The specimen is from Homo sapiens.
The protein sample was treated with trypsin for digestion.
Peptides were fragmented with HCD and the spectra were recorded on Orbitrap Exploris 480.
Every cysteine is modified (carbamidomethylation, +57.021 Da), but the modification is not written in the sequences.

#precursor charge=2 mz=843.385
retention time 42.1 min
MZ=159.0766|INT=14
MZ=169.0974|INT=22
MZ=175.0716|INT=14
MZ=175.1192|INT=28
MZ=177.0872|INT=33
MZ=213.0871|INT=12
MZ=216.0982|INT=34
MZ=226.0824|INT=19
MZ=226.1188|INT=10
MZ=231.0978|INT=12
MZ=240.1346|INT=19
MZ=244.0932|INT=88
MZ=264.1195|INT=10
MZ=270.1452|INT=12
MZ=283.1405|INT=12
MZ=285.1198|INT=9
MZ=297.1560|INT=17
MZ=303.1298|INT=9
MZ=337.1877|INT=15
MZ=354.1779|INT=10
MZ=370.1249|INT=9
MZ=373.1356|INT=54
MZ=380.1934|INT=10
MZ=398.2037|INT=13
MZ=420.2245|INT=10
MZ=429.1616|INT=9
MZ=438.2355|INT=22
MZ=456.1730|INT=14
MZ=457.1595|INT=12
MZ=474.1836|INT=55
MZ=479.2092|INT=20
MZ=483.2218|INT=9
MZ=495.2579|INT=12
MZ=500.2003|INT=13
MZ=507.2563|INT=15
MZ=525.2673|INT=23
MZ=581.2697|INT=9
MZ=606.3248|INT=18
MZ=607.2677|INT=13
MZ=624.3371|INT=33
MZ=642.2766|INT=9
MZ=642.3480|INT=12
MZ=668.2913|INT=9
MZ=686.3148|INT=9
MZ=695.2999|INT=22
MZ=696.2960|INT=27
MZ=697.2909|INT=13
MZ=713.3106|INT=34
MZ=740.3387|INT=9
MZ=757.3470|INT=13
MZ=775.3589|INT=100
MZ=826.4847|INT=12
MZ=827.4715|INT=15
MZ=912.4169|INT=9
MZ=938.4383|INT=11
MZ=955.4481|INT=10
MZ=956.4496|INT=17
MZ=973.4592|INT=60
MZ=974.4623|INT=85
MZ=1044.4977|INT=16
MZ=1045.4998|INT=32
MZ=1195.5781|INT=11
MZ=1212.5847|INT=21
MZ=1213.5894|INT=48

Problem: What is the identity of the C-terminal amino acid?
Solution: Alanine, written A.

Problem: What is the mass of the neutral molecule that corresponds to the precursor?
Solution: 1684.755 Da = 2 × (m/z − 1.00728).

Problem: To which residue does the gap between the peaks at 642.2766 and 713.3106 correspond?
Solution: The residue mass of alanine (A) is 71.0371, which matches the gap of 71.0340.

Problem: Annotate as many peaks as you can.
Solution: 159.0766 y2-H2O | 169.0974 internal PA | 175.0716 internal SS | 177.0872 y2 | 213.0871 internal ET-H2O | 216.0982 a2 | 226.0824 b2-H2O | 226.1188 internal PAG | 231.0978 internal ET | 240.1346 internal PAA | 244.0932 b2 | 264.1195 y3 | 270.1452 internal TPA | 297.1560 internal PAGA | 303.1298 y4-H2O | 337.1877 internal PAAP | 373.1356 b3 | 398.2037 internal PAGAT | 438.2355 internal PAAPT | 456.1730 b4-H2O | 457.1595 b4-NH3 | 474.1836 b4 | 479.2092 y6 | 495.2579 internal PTPAGA | 607.2677 y8 | 642.2766 b6 | 695.2999 b7-H2O | 713.3106 b7 | 757.3470 y10-H2O | 775.3589 y10 | 955.4481 y12-H2O | 973.4592 y12 | 1044.4977 y13 | 1212.5847 y15

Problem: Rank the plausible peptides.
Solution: NEETPAAPTPAGATGGSSA - confident

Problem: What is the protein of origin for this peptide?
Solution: Mitochondrial antiviral-signaling protein (MAVS, Q7Z434), residues 385 to 403.

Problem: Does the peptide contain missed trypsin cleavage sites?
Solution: The peptide contains none.